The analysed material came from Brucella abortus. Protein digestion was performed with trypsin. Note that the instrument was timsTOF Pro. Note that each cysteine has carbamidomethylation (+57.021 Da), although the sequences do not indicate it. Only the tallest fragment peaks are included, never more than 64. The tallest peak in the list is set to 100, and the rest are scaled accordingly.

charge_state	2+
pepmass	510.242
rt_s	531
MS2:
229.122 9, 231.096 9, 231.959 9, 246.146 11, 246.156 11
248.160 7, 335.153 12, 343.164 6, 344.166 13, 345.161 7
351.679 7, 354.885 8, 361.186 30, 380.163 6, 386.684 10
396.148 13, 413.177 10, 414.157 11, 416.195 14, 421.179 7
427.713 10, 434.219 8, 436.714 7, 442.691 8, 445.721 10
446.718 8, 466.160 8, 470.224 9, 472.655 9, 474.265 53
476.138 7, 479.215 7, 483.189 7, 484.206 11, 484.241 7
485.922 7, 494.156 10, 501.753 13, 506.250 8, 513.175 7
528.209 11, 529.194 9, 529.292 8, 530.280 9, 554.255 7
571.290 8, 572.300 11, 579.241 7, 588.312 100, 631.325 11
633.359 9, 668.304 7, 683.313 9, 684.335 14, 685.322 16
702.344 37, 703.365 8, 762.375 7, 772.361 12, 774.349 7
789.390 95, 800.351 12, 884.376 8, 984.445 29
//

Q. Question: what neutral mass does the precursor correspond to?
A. Taking the proton mass 1.00728 off the m/z and then multiplying by 2 gives 1018.469 Da.

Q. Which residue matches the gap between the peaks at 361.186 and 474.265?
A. The peaks are 113.079 apart, matching leucine or isoleucine (L/I) with residue mass 113.084.

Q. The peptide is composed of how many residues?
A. The peptide has 9 residues.

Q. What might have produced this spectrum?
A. ETSNNLDAR
Estimated confidence: confident, 99%
Other contenders: none

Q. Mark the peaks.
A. y4-NH3++ (229.122), b2 (231.096), y2 (246.156), y6-NH3++ (343.164), y6++ (351.679), y3 (361.186), y7-NH3++ (386.684), b4-H2O (414.157), y8-H2O++ (436.714), y8++ (445.721), y4 (474.265), b5-H2O (528.209), b5-NH3 (529.194), y5-NH3 (571.290), y5 (588.312), y6-H2O (684.335), y6-NH3 (685.322), y6 (702.344), y7-NH3 (772.361), y7 (789.390)

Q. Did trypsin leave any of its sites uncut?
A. No missed cleavages.

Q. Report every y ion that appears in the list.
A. y2, y3, y4, y5, y6, y7 and y8.

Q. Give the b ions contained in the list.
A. b2.

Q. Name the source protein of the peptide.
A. ABC transporter, periplasmic substrate-binding protein (BruAb1_1026, Q57DA8), residues 259 to 267.